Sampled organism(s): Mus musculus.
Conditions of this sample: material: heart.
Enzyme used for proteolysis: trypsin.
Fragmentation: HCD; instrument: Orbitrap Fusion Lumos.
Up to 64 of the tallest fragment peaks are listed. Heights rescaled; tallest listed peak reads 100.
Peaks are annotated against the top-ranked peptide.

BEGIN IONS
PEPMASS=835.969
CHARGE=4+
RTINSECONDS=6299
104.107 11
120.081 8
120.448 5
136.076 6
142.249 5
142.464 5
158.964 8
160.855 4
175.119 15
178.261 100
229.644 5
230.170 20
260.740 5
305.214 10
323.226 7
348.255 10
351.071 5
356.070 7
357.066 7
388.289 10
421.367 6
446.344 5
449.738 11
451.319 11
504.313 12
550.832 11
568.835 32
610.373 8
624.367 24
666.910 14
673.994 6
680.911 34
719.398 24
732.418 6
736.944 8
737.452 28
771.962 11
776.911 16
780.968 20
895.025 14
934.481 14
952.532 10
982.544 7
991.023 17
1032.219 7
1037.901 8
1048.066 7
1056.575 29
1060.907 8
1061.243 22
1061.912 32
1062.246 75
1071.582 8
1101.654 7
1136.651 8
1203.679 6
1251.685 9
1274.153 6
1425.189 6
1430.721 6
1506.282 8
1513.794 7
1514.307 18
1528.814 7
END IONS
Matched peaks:
120.081  Imm-F
175.119  y1
305.214  intact tag
504.313  y6(2+)
550.832  b4(2+)
568.835  y7(2+)
624.367  b5(2+)
680.911  b6(2+)
719.398  y10(2+)
737.452  b7(2+)
771.962  b8-H2O(2+)
776.911  y11(2+)
780.968  b8(2+)
895.025  b10(2+)
934.481  y14(2+)
952.532  b11(2+)
991.023  y15(2+)
1136.651  y7
1251.685  y8
1274.153  b17-NH3(2+)
Sequences that fit:
#1 [+304.2071]-SFK[+304.2071]EFLLSLDDSVDETEAVK[+304.2071]R, probability 99%
Monoisotopic mass: 3339.8384 Da | Measured neutral mass: 3339.847 Da